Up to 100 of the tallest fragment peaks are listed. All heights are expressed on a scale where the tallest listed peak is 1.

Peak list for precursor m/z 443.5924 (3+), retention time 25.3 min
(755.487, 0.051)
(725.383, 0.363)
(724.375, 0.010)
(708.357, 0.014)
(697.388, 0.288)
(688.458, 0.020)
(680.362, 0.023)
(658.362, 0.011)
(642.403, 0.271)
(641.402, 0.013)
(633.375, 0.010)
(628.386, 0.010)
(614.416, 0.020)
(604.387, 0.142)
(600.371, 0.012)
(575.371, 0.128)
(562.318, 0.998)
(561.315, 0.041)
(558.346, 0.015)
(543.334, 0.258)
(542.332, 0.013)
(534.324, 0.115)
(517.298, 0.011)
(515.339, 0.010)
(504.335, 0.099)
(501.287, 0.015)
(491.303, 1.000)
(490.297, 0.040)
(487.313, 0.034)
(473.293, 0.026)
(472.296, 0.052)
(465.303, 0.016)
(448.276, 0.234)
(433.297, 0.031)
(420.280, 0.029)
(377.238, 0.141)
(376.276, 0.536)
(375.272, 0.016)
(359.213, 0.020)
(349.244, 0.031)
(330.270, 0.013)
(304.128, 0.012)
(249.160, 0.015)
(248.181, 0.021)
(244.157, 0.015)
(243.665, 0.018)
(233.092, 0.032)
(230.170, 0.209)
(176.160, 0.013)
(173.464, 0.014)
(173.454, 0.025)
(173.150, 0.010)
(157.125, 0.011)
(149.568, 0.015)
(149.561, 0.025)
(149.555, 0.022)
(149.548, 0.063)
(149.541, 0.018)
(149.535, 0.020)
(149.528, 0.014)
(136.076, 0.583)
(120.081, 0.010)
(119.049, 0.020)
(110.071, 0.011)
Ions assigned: y1 +K(tmt) = 376.276, y2 +D = 491.303, y3 +I = 604.387, b1 +(tmt)-F = 377.238, b2 +A = 448.276, b3 +N = 562.318, b4 +Y = 725.383, y2-18 = 473.293, b4-17 = 708.357, a1 = 349.244, a2 = 420.280, a3 = 534.324, a4 = 697.388, imm(F) = 120.081, imm(Y) = 136.076, whole tag = 230.170
Proposed sequence: (tmt)-FANYIDK(tmt)
Match confidence: firm
Next best: nothing close
Mods: a TMT 6/10/11-plex tag on the N-terminus and a TMT 6/10/11-plex tag on K7 | Chemical formula: C57[13C]8H99N11[15N]2O16 | Calculated mass: 1327.7542 Da | Mass error: +0.9 ppm | Explained intensity: 74% | Backbone bonds with an ion: 6 of 6 | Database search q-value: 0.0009 | Protein match: Vimentin (VIM, P08670) | Protein positions: 114-120 | Observed mass: 1327.755 Da | Order not fixed by the main ion series: none

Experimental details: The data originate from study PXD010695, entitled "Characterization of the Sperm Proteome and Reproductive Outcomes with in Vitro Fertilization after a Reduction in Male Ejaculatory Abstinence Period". Organism(s): Homo sapiens. The sample: material: sperm from semen; clinical group: normal. The peptides come from proteins digested with trypsin. The instrument was Orbitrap Fusion, and the fragmentation method was HCD.